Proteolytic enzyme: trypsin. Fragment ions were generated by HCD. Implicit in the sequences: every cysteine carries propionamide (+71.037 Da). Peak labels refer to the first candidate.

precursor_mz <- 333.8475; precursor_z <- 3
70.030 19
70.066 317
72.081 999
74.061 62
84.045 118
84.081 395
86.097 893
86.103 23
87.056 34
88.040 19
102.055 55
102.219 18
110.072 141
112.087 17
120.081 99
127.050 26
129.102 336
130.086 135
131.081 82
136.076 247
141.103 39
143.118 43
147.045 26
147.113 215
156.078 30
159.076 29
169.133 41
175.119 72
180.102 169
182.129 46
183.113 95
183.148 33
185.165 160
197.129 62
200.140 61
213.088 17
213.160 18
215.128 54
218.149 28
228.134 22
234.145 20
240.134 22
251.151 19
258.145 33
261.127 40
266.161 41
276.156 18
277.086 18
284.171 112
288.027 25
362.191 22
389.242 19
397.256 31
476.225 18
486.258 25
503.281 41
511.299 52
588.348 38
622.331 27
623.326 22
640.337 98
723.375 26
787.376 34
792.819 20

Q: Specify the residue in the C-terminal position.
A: K (lysine).

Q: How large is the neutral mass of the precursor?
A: 998.521 Da [(m/z − 1.00728) × 3].

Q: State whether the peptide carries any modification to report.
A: Yes, it carries oxidation on M3.

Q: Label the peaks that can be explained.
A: immonium V at 72.08, y(1)(2+) at 74.06, immonium E-H2O at 84.05, immonium K-NH3 at 84.08, immonium L/I at 86.10, immonium N at 87.06, immonium E at 102.06, immonium H at 110.07, y(1)-H2O at 129.10, y(1)-NH3 at 130.09, y(1) at 147.11, a(2) at 185.17, internal-NI-CO at 200.14, b(2) at 213.16, internal-NI at 228.13, internal-IH at 251.15, internal-LM[Oxidation] at 261.13, y(2)-H2O at 266.16, internal-M[Oxidation]E at 277.09, y(2) at 284.17, y(3) at 397.26, y(4) at 511.30, y(5)-H2O at 622.33, y(5) at 640.34, y(6)-CH4SO at 723.38, y(6) at 787.38

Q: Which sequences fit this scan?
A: VLM[Oxidation]ENIHK
Match confidence: 99%

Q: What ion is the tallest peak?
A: Ion immonium V is the peak at m/z 72.081: the immonium ion of valine.

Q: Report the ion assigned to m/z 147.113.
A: The signal at m/z 147.113 is annotated y(1): the last residue (K), charge 1+.

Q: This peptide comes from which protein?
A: Ribosomal protein L19 (PANT1444_LOCUS13713, A0A7S0HT99, Phaeocystis antarctica), residues 138 to 145.

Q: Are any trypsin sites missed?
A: Count: 0.